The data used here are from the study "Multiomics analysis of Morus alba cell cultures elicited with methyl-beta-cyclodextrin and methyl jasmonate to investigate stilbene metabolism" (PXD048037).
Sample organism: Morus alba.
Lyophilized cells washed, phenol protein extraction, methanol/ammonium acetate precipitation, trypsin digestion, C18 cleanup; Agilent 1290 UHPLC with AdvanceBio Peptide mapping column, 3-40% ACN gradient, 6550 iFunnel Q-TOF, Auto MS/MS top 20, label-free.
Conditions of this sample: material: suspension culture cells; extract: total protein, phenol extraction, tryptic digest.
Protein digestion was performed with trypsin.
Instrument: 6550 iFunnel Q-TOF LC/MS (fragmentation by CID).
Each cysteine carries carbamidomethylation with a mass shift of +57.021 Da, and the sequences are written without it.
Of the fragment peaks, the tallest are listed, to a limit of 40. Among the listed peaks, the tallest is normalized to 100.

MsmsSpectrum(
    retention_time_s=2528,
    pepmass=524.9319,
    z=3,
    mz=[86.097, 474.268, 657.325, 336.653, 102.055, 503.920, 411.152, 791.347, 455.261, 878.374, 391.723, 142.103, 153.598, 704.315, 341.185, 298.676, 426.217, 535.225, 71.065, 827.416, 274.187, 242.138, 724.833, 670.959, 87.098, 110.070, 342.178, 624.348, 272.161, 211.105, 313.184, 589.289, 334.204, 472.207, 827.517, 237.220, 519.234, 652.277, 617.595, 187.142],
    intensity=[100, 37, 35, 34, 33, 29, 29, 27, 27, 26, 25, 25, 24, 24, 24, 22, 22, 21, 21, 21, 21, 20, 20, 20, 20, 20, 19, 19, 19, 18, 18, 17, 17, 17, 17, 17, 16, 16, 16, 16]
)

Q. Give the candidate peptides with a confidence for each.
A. IM[Oxidation]LHLASSDDAEVR (prob. 0.90)

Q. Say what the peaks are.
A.
mz,ion
86.097,imm. L/I
474.268,y4+
102.055,imm. E
791.347,y7+
878.374,y8+
704.315,y6+
274.187,y2+
110.070,imm. H
624.348,b5+
272.161,int. LAS
589.289,y5+

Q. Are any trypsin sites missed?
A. No missed cleavages.

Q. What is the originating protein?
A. Hsp70-binding protein 1 (L484_009458, W9RWP5, Morus notabilis), residues 230 to 243.

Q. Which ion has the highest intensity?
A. m/z 86.097: imm. L/I, the immonium ion of leucine or isoleucine.

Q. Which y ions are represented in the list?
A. y2, y4, y5, y6, y7 and y8.